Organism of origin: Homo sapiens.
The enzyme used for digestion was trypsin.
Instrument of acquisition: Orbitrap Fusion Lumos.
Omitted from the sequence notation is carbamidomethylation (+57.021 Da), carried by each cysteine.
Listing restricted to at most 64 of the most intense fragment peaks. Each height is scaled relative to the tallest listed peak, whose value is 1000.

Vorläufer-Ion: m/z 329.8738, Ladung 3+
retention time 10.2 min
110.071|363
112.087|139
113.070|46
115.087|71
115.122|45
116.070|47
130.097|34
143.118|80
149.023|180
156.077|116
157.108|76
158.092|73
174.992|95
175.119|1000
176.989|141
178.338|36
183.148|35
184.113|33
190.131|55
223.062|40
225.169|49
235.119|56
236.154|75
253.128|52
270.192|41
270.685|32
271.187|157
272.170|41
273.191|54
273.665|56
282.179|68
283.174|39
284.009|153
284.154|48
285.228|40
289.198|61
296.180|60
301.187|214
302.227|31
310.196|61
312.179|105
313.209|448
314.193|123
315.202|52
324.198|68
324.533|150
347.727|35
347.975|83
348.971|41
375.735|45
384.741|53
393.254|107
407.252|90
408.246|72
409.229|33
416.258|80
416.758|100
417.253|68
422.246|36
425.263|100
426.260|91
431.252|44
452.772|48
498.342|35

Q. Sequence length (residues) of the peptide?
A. 7 amino acid residues.

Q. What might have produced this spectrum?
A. {"RLHRIHR": "confident, 99%"}

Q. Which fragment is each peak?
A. 110.07 is imm(H), 112.09 is imm(R-17), 157.11 is y1-18, 158.09 is y1-17, 175.12 is y1, 270.19 is b2, 273.67 is b4-17(2+), 282.18 is b4(2+), 312.18 is y2, 324.20 is precursor-17(3+), 407.25 is b3, 416.26 is y6(2+), 425.26 is y3